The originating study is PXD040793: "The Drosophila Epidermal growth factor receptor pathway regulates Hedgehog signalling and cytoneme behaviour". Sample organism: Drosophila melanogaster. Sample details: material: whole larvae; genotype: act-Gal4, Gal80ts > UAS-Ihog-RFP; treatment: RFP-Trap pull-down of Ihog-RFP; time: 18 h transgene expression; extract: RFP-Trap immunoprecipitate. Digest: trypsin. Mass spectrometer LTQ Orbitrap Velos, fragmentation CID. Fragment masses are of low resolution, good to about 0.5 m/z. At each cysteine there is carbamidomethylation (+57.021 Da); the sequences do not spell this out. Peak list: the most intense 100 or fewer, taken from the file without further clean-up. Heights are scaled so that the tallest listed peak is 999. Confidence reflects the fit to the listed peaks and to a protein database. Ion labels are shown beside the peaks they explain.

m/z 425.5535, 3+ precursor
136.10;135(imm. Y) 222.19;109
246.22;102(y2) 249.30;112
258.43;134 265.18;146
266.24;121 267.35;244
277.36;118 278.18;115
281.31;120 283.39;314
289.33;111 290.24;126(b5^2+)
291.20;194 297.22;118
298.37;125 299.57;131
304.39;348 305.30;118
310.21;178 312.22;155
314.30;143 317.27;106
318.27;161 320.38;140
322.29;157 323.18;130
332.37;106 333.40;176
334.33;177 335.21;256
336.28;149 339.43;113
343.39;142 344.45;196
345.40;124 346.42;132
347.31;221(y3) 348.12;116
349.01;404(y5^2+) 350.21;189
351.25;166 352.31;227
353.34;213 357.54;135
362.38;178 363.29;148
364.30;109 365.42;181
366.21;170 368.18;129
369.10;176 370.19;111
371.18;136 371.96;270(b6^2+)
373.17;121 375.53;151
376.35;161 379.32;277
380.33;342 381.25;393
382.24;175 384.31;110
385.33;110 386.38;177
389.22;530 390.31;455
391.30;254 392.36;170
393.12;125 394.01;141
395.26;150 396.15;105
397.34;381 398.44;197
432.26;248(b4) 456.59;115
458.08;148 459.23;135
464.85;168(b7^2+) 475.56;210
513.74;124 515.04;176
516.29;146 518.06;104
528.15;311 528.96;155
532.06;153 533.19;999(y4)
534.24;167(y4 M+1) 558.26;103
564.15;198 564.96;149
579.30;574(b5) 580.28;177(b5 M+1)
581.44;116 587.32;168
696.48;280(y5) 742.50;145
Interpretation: KSSEFYWTVK
Estimated confidence: highly likely, 85%
Modifications: none; Monoisotopic mass: 1273.6343 Da; Precursor error: +3.4 ppm; Explained intensity: 21%; Backbone bonds with an ion: 5 of 9; Organism: Drosophila melanogaster